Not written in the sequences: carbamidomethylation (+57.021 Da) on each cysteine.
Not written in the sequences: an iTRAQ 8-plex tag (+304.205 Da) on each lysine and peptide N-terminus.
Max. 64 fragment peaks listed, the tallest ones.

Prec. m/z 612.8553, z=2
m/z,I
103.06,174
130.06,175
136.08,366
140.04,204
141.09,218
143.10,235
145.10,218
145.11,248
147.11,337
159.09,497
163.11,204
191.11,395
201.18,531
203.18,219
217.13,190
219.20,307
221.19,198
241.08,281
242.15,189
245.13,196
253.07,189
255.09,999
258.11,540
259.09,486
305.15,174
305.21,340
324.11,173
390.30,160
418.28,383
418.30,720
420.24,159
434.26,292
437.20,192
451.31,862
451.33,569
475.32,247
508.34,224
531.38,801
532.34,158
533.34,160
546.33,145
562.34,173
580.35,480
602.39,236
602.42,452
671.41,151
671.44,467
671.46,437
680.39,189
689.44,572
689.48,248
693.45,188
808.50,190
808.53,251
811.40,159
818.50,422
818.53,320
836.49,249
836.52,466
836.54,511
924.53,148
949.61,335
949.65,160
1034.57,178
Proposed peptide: LLASFLQE
Conf.: very high
Theoretical neutral mass: 1223.7068 Da; Share of listed intensity explained: 28%; Backbone bonds with an ion: 6 of 7; Observed mass: 1223.696 Da; Residues whose order the peaks leave open: Q7-E8
Explained peaks:
258.11  y(2)-H2O
259.09  y(2)-NH3
305.21  tag ion
390.30  a(1)
418.30  b(1)
531.38  b(2)
602.42  b(3)
671.44  b(4)-H2O
689.44  b(4)
818.50  b(5)-H2O
836.52  b(5)
949.61  b(6)

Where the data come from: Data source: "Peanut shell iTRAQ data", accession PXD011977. Sample: Arachis hypogaea. Conditions of this sample: run type: fraction series; material: shell; extract: high-pH reversed-phase peptide fraction; itraq channels: mixed treatment conditions. The proteins underwent trypsin digestion. Recorded on TripleTOF 5600.